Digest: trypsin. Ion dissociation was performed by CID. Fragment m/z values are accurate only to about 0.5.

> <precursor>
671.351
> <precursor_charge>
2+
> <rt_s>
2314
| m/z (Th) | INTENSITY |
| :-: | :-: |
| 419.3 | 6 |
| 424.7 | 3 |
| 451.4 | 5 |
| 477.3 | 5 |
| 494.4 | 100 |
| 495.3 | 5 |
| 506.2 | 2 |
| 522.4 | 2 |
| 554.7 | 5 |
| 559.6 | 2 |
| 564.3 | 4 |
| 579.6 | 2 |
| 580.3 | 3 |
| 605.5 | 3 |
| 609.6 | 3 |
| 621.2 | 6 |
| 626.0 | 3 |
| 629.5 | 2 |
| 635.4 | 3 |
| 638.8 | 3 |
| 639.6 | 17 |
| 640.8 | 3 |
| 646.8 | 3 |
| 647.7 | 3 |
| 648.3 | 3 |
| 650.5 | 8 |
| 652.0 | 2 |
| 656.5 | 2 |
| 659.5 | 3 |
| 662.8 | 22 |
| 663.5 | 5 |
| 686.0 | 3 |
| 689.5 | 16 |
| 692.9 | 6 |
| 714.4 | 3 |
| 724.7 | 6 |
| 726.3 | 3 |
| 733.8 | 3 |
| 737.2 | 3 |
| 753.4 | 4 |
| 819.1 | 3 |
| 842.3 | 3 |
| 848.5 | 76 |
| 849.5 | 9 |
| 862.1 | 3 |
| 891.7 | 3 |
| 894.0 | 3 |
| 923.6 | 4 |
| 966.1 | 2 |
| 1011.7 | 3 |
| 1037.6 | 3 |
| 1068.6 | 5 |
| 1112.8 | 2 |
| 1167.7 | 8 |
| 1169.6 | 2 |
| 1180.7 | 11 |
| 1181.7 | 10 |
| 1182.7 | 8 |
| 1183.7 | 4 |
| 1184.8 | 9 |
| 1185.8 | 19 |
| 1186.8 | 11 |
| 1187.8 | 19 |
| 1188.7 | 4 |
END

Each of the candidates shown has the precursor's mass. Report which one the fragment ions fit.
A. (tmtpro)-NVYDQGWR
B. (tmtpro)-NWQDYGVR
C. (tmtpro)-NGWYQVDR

Answer: B

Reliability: high
Ions assigned: b1 (419.3); y4-NH3 (477.3); y4 (494.4); y4 isotope (495.3); b2 (605.5); b4 (848.5); b4 isotope (849.5); y7 (923.6); b5 (1011.7); b6 (1068.6); b7 (1167.7)